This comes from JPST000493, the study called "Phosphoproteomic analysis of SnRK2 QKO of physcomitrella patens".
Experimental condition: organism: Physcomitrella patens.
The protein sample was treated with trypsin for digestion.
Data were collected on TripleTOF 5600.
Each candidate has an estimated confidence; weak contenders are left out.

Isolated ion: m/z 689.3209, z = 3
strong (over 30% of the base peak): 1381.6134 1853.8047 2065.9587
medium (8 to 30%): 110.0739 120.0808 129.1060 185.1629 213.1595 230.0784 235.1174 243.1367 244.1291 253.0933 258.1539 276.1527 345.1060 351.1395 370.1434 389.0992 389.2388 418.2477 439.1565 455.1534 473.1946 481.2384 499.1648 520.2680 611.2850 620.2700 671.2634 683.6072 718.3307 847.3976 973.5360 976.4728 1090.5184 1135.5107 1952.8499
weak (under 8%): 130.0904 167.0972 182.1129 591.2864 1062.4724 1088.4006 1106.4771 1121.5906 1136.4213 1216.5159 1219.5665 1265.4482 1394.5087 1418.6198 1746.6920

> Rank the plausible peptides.
#1 LVNDDKFEEEEEEALEK (99%)

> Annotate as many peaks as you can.
prec+ 2065.96; y15+ 1853.80; y11+ 1381.61; a2+ 185.16; b2+ 213.16; internal-NDD 345.11; y3+ 389.24; y7+ 847.40; y2+ 276.15; y16+ 1952.85; b9+ 1090.52; immonium F 120.08; b8++ 481.24; y10-H2O+ 1216.52; b10+ 1219.57

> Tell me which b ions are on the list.
b2, b8, b9 and b10.

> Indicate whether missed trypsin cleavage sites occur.
Yes, 1; the enzyme did not cut after K6.

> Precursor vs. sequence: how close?
theoretical_mz=689.3198; error=+1.6 ppm.